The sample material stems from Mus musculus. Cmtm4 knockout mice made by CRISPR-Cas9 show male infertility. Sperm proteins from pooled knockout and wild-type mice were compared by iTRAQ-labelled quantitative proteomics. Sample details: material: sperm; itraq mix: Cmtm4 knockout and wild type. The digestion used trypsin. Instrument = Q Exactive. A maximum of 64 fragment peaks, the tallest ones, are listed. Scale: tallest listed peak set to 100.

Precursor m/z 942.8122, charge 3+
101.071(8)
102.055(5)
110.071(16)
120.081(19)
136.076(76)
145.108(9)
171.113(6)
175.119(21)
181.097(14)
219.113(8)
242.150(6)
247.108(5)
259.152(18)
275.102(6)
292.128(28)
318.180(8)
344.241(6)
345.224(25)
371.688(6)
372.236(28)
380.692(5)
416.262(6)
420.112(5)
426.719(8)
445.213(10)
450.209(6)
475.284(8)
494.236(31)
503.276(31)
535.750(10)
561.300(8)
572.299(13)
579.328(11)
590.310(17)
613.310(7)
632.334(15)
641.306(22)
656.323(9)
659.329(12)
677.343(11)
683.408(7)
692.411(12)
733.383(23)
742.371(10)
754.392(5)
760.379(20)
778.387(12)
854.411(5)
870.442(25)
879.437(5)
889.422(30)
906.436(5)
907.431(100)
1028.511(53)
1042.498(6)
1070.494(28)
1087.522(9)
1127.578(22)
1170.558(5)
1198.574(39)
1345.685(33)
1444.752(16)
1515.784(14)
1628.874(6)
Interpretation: (+144.10)-NLMSSTEYQIAVFAVSAHTASEGLR, confident
Modified residues: an iTRAQ 4-plex tag on the N-terminus; Calculated mass: 2825.4140 Da; Intensity explained: 76%; Backbone bonds with an ion: 20 of 24; Source protein: Collagen alpha-1(XIV) chain (Col14a1, Q80X19); Taxon: Mus musculus
Explained peaks:
m/z 907.43: b7
m/z 136.08: Y immonium
m/z 1028.51: y10
m/z 1345.69: y13
m/z 503.28: b3
m/z 889.42: b7-H2O
m/z 1070.49: b8
m/z 292.13: int(YQ)
m/z 372.24: b2
m/z 870.44: y8
m/z 345.22: y3
m/z 733.38: y7
m/z 1127.58: y11
m/z 175.12: y1
m/z 760.38: b6-H2O
m/z 120.08: F immonium
m/z 259.15: b1
m/z 590.31: b4
m/z 110.07: H immonium
m/z 1444.75: y14
m/z 632.33: y6
m/z 1515.78: y15
m/z 572.30: b4-H2O
m/z 659.33: b5-H2O
m/z 778.39: b6
m/z 677.34: b5
m/z 145.11: intact tag
m/z 561.30: y5
m/z 101.07: Q immonium
m/z 219.11: int(FA)
m/z 318.18: int(AVF)
m/z 426.72: y8-H2O²⁺
m/z 475.28: a3
m/z 171.11: int(AV)
m/z 344.24: a2
m/z 1042.50: a8
m/z 1628.87: y16
m/z 242.15: int(QI)
m/z 102.06: E immonium
m/z 879.44: a7